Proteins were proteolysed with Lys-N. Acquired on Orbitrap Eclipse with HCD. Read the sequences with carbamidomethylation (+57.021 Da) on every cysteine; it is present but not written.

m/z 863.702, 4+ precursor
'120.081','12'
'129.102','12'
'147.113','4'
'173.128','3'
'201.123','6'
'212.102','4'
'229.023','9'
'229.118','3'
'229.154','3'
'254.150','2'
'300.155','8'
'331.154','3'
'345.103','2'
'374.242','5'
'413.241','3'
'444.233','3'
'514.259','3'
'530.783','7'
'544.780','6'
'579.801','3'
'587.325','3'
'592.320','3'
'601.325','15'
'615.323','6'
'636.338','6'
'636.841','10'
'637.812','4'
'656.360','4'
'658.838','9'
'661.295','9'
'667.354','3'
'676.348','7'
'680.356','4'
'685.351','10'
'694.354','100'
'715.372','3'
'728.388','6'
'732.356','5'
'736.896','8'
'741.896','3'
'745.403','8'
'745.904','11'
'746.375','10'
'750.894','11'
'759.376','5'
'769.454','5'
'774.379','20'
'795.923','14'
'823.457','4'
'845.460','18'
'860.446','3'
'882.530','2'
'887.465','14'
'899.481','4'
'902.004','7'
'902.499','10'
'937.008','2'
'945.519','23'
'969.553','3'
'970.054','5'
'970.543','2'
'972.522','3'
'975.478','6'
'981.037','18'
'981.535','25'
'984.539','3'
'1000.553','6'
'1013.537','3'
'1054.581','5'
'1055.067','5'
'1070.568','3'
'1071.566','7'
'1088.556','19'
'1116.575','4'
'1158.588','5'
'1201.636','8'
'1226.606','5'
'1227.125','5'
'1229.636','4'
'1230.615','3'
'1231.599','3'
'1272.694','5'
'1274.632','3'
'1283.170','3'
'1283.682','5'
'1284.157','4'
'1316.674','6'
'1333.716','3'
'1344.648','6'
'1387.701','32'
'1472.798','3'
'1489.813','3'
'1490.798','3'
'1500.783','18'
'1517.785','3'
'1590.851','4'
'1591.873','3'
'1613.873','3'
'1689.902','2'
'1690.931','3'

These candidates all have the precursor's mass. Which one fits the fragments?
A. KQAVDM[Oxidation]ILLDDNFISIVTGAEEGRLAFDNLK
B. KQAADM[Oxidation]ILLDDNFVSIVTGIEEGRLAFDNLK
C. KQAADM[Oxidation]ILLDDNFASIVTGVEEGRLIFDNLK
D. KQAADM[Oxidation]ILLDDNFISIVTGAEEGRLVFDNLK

Chosen: C (KQAADM[Oxidation]ILLDDNFASIVTGVEEGRLIFDNLK).

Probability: 0.99
Assigned peaks: 120.081 (b2-H2O++) | 129.102 (y1-H2O) | 147.113 (y1) | 331.154 (b6++) | 345.103 (internal-DDN) | 374.242 (y3) | 444.233 (b8++) | 514.259 (b5) | 636.338 (y5) | 658.838 (y11-NH3++) | 661.295 (b6) | 667.354 (y11++) | 736.896 (y13-NH3++) | 745.403 (y13++) | 745.904 (y13++ iso1) | 746.375 (b13++) | 774.379 (b7) | 795.923 (y14++) | 845.460 (y15++) | 887.465 (b8) | 902.004 (y16++) | 902.499 (y16++ iso1) | 937.008 (y17-NH3++) | 945.519 (y17++) | 972.522 (y18-NH3++) | 981.037 (y18++) | 981.535 (y18++ iso1) | 1000.553 (b9) | 1054.581 (y19++) | 1226.606 (y22++) | 1230.615 (b11) | 1274.632 (y23-NH3++) | 1283.170 (y23++) | 1283.682 (y23++ iso1) | 1316.674 (y11-NH3) | 1333.716 (y11) | 1344.648 (b12) | 1472.798 (y13-NH3) | 1489.813 (y13) | 1590.851 (y14) | 1689.902 (y15)